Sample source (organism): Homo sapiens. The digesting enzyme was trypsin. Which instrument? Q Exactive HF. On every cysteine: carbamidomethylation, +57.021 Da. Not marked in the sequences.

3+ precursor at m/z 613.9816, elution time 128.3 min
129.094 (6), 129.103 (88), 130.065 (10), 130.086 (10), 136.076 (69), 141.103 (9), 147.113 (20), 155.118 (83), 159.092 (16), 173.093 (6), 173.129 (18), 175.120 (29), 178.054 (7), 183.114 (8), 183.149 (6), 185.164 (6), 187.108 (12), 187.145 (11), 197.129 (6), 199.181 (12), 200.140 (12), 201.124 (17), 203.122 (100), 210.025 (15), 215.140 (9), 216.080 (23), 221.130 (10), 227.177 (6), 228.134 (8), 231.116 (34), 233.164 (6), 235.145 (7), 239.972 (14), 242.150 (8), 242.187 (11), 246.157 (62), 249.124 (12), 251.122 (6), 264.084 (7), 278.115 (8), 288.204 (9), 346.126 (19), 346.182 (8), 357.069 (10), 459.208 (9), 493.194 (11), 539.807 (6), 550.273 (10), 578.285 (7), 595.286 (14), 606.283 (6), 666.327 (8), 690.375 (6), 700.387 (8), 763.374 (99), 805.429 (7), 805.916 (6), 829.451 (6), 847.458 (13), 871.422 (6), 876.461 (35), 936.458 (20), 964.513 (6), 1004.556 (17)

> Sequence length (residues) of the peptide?
Peptide length = 16 residues.

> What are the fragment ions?
175.120 y(1), 246.157 y(2), 595.286 y(5), 666.327 y(6), 763.374 y(7), 876.461 y(8), 1004.556 y(9), 231.116 b(2), 203.122 a(2), 346.126 TED internal, 459.208 TEDL internal, 493.194 FTED internal

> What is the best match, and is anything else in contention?
VMFTEDLKLPASFDAR
Est. probability: 99%

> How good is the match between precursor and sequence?
That is an error of -0.4 ppm, since the calculated m/z is 613.9818.

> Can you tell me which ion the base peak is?
The peak at m/z 203.122 belongs to a(2), i.e. the first 2 residues (VM), charge 1+, minus CO.

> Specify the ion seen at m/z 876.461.
The peak at m/z 876.461 is assigned to y(8), which represents the last 8 residues (LPASFDAR), charge 1+.

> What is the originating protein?
Cathepsin B (CTSB, P07858), residues 72 to 87.